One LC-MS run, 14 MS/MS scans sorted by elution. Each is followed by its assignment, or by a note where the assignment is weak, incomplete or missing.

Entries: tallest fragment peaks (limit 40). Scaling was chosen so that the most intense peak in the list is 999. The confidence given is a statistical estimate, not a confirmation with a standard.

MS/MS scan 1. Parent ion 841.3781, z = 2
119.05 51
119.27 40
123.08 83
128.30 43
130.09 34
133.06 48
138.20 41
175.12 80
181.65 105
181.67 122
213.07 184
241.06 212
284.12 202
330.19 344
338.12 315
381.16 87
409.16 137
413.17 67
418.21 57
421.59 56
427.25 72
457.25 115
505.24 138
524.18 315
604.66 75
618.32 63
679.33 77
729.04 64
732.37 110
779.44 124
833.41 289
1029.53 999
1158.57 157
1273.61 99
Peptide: C[Pyro-carbamidomethyl]PPADEPVTNLSGGER (likely)
Fragment assignments:
- 175.12: y1 +R
- 418.21: y4 +GGE
- 505.24: y5 +S
- 618.32: y6 +L
- 732.37: y7 +N
- 833.41: y8 +T
- 1029.53: y10 +PV
- 1158.57: y11 +E
- 1273.61: y12 +D
- 241.06: b2 +C[Pyro-carbamidomethyl]P
- 338.12: b3 +P
- 409.16: b4 +A
- 524.18: b5 +D
- 213.07: a2
- 381.16: a4
- 284.12: int PAD
- 413.17: int PADE

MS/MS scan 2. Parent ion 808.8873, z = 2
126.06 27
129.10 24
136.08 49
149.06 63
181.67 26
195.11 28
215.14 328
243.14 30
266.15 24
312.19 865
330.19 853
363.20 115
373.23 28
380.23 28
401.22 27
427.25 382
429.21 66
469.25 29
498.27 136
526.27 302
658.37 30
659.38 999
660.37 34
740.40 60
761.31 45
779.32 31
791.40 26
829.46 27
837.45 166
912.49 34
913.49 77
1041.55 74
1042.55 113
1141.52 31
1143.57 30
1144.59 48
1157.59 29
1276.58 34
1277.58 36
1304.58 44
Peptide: GVETGDGYPPPAYPPV with an M+1 precursor (probable)
Chemical formula: C75H106N16O24
Calculated mass: 1614.7566 Da
Bond coverage: 5 of 15
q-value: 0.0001
Residues the ladder does not order: G1-Y8, P10-A12, P15-V16
Fragment assignments:
- 215.14: y2 +PV
- 312.19: y3 +P
- 740.40: y7
- 837.45: y8 +P
- 779.32: b8
- 1141.52: b12
- 1304.58: b13 +Y
- 761.31: b8-H2O
- 129.10: a2
- 1276.58: a13
- 266.15: int PPA
- 363.20: int PPPA
- 429.21: int PPAY
- 526.27: int PPPAY
- 136.08: Y immonium
- 1277.58: a13 isotope

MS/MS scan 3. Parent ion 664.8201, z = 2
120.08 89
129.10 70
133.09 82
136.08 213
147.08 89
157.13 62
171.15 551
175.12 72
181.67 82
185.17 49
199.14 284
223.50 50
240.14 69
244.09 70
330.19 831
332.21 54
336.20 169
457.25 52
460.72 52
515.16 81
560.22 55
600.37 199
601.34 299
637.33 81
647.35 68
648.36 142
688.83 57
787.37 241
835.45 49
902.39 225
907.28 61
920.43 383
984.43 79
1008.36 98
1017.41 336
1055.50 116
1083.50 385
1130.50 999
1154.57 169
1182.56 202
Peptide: VVLDDGAVEYVAG, carrying a sodium ion in place of a proton (+21.982 Da) at an undetermined site (probable)
Fragment assignments:
- 147.08: y2 +AG
- 787.37: y8
- 902.39: y9 +D
- 1017.41: y10 +D
- 1130.50: y11 +L
- 199.14: b2 +VV
- 920.43: b9
- 1083.50: b10 +Y
- 1182.56: b11 +V
- 171.15: a2
- 1055.50: a10
- 1154.57: a11
- 244.09: int DGA
- 136.08: Y immonium

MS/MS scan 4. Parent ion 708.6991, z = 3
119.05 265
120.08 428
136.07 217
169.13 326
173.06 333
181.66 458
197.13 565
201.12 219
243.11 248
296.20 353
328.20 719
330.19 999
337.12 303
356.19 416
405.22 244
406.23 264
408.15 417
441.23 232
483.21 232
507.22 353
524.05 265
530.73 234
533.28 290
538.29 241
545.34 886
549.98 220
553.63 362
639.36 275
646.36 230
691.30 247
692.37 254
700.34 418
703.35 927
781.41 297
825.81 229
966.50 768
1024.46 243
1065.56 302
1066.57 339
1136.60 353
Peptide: GAGGLPSAAIGGGVAVGEPVVAM[Oxidation]GN (probable)
Chemical formula: C90H150N26O31S
Calculated mass: 2123.0681 Da
Bond coverage: 9 of 24
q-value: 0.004
Termini: one end was not made by the enzyme
Residues the ladder does not order: G1-G4, P6-G13, V16-E18, P19-V20, M23-N25
Fragment assignments:
- 337.12: y3 +M[Oxidation]GN
- 408.15: y4 +A
- 507.22: y5 +V
- 703.35: y7 +PV
- 243.11: b4
- 356.19: b5 +L
- 966.50: b13
- 1065.56: b14 +V
- 1136.60: b15 +A
- 173.06: y2-NH3
- 328.20: a5
- 296.20: int PVV
- 1066.57: b14 isotope

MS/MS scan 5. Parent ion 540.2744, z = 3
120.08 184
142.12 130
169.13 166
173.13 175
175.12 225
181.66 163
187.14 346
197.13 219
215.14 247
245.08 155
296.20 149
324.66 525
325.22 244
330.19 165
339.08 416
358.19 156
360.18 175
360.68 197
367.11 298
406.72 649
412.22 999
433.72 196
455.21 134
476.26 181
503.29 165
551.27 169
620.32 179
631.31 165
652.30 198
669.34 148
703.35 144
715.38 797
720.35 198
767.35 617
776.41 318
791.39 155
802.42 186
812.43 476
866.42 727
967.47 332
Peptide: PVTSYTASPPDNTIR (probable)
Chemical formula: C70H111N19O25
Calculated mass: 1617.7999 Da
Bond coverage: 6 of 14
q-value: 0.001
Residues the ladder does not order: P1-V2, T3-A7, P10-D11, N12-I14
Fragment assignments:
- 175.12: y1 +R
- 503.29: y4 +NTI
- 715.38: y6 +PD
- 358.19: y6^2
- 812.43: y7 +P
- 406.72: y7^2
- 197.13: b2 +PV
- 720.35: b7
- 631.31: b6-H2O
- 169.13: a2

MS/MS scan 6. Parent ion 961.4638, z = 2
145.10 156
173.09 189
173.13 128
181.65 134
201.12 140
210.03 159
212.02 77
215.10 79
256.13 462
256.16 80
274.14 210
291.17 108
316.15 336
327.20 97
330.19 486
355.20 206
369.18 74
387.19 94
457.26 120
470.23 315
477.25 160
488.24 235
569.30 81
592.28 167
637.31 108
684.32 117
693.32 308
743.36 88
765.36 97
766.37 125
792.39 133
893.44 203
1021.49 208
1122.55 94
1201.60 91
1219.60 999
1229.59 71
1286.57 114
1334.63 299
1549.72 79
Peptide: TATVDVDPTGATVTDWSGK with an M+1 precursor (confident)
Chemical formula: C82H129N21O32
Calculated mass: 1919.9113 Da
Bond coverage: 13 of 18
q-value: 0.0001
Residues the ladder does not order: T1-A2, V4-D5, G10-A11, S17-K19
Fragment assignments:
- 291.17: y3 +SGK
- 477.25: y4 +W
- 592.28: y5 +D
- 693.32: y6 +T
- 792.39: y7 +V
- 893.44: y8 +T
- 1021.49: y10 +GA
- 1122.55: y11 +T
- 1219.60: y12 +P
- 1334.63: y13 +D
- 173.09: b2 +TA
- 274.14: b3 +T
- 488.24: b5 +VD
- 256.13: b3-H2O
- 355.20: b4-H2O
- 470.23: b5-H2O
- 569.30: b6-H2O
- 684.32: b7-H2O
- 145.10: a2
- 173.13: int TV-CO
- 201.12: int TV
- 215.10: int VD
- 316.15: int TVD
- 387.19: int ATVD

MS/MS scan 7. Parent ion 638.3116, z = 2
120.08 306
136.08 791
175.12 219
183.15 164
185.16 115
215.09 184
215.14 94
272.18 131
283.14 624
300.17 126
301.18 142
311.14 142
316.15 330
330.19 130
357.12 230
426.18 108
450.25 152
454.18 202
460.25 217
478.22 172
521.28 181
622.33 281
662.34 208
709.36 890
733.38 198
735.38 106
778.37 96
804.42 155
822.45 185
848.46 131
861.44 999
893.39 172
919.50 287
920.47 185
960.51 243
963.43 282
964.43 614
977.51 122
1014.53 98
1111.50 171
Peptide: C[Pyro-carbamidomethyl]VNPLSTAFQR (likely)
Fragment assignments:
- 175.12: y1 +R
- 450.25: y3 +FQ
- 521.28: y4 +A
- 622.33: y5 +T
- 709.36: y6 +S
- 822.45: y7 +L
- 919.50: y8 +P
- 460.25: y8^2
- 357.12: b3 +C[Pyro-carbamidomethyl]VN
- 454.18: b4 +P
- 215.09: a2
- 426.18: a4
- 120.08: F immonium

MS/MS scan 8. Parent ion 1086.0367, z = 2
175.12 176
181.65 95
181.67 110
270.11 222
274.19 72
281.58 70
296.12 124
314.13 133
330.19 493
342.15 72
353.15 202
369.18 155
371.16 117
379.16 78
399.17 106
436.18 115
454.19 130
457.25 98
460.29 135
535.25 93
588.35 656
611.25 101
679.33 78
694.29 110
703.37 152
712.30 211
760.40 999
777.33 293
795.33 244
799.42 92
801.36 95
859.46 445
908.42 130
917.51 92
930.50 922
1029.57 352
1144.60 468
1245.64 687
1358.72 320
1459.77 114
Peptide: C[Pyro-carbamidomethyl]VVGPDTTLTDVAVGDGASVVR (likely)
Fragment assignments:
- 175.12: y1 +R
- 274.19: y2 +V
- 460.29: y4 +SV
- 588.35: y6 +GA
- 703.37: y7 +D
- 760.40: y8 +G
- 859.46: y9 +V
- 930.50: y10 +A
- 1029.57: y11 +V
- 1144.60: y12 +D
- 1245.64: y13 +T
- 1358.72: y14 +L
- 1459.77: y15 +T
- 342.15: b3 +C[Pyro-carbamidomethyl]VV
- 399.17: b4 +G
- 611.25: b6 +PD
- 712.30: b7 +T
- 694.29: b7-H2O
- 795.33: b8-H2O
- 908.42: b9-H2O
- 270.11: int GPD
- 296.12: int PDT-H2O
- 314.13: int PDT
- 369.18: int VGPD
- 371.16: int GPDT

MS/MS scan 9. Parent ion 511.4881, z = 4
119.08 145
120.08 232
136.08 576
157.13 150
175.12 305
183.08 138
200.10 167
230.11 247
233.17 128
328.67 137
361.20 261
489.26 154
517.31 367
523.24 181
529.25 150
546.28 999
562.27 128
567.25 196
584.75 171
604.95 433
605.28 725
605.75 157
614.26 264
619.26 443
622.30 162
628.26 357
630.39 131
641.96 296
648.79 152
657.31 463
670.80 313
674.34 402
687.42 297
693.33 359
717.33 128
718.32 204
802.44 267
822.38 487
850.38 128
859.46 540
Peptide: not identified

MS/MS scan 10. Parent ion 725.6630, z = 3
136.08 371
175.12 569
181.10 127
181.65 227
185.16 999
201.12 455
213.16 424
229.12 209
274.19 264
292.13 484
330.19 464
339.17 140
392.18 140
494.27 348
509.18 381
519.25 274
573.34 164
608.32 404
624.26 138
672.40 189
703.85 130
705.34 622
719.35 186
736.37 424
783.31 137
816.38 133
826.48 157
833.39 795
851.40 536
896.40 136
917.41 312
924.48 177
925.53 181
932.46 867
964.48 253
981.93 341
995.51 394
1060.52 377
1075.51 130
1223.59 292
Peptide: IVESGGSELADELDQNGYVR and an aluminium ion in place of three protons (+23.958 Da), position not fixed by the fragments (probable)
Fragment assignments:
- 175.12: y1 +R
- 274.19: y2 +V
- 494.27: y4 +GY
- 608.32: y5 +N
- 736.37: y6 +Q
- 851.40: y7 +D
- 964.48: y8 +L
- 917.41: y17^2
- 981.93: y18^2 +E
- 213.16: b2 +IV
- 783.31: b8
- 896.40: b9 +L
- 719.35: y6-NH3
- 833.39: y7-H2O
- 1075.51: y9-H2O
- 185.16: a2
- 201.12: int VE-CO
- 229.12: int VE
- 136.08: Y immonium

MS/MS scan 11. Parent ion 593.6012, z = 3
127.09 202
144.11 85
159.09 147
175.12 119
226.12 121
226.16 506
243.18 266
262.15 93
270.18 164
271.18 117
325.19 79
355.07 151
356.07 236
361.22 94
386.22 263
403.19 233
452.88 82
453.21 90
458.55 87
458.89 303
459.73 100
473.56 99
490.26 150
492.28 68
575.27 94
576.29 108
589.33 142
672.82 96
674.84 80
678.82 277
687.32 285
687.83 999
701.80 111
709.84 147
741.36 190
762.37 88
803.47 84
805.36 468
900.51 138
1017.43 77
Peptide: YPVEGGGNQDWW[Trp->Kynurenin]PNR (possible)
Fragment assignments:
- 175.12: y1 +R
- 386.22: y3 +PN
- 576.29: y4 +W[Trp->Kynurenin]
- 762.37: y5 +W
- 1017.43: b10
- 159.09: W immonium

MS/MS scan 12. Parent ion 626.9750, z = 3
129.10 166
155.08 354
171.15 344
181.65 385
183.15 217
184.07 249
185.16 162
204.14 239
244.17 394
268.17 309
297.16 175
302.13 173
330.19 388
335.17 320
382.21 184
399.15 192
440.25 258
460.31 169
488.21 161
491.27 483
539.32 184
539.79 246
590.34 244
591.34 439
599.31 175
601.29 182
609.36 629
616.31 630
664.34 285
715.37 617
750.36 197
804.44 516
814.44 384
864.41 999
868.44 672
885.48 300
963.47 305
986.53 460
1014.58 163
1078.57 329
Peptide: ADTEALVNTVNC[Carbamidomethyl]VGVMGK with an M+1 precursor (confident)
Chemical formula: C77H132N22O28S2
Calculated mass: 1876.9023 Da
Bond coverage: 9 of 17
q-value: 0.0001
Residues the ladder does not order: A1-A5, V7-T9, G14-V15, G17-K18
Fragment assignments:
- 204.14: y2 +GK
- 335.17: y3 +M
- 491.27: y5 +GV
- 590.34: y6 +V
- 750.36: y7 +C[Carbamidomethyl]
- 864.41: y8 +N
- 963.47: y9 +V
- 488.21: b5
- 601.29: b6 +L
- 129.10: y1-H2O
- 399.15: b4-H2O
- 591.34: y6 isotope

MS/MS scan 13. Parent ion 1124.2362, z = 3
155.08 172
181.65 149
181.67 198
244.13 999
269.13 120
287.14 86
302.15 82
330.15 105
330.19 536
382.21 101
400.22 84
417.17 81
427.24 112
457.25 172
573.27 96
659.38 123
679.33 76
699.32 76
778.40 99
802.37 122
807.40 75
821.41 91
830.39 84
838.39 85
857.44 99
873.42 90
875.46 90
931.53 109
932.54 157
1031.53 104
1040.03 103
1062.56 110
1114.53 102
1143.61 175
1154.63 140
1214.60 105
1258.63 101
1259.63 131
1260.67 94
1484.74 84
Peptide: GQTLVLYRPDPAGDEVLGSATIAGASGLSTGGNPGA with an M+1 precursor (possible)
Fragment assignments:
- 244.13: y3 +PGA
- 573.27: y7
- 830.39: y10 +GLS
- 287.14: b3 +GQT
- 400.22: b4 +L
- 931.53: b8
- 1143.61: b10 +PD
- 269.13: b3-H2O
- 382.21: b4-H2O
- 932.54: b8 isotope

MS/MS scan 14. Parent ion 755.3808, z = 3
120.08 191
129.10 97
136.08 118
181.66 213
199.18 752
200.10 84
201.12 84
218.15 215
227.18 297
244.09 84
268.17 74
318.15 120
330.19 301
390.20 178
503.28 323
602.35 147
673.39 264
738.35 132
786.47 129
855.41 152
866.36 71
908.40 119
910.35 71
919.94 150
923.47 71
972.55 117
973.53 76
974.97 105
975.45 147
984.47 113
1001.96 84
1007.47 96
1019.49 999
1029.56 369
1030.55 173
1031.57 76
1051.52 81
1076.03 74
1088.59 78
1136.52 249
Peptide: IIAQEDDTVEVGGELAVIGDAK with a sodium ion in place of a proton (+21.982 Da); the site is not settled (probable)
Fragment assignments:
- 218.15: y2 +AK
- 390.20: y4 +GD
- 503.28: y5 +I
- 602.35: y6 +V
- 673.39: y7 +A
- 786.47: y8 +L
- 972.55: y10 +GE
- 1029.56: y11 +G
- 855.41: y17^2
- 919.94: y18^2 +E
- 1019.49: y20^2 +AQ
- 1076.03: y21^2 +I
- 227.18: b2 +II
- 908.40: b8
- 1007.47: b9 +V
- 1136.52: b10 +E
- 129.10: y1-H2O
- 201.12: y2-NH3
- 974.97: y19-H2O^2
- 975.45: y19-NH3^2
- 199.18: a2
- 200.10: int AQ
- 244.09: int GGE

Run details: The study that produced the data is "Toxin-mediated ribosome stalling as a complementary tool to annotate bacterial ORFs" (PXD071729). Sampled organism(s): Mycobacterium tuberculosis H37Rv. Enzyme used for proteolysis: trypsin. The instrument used was Orbitrap Eclipse.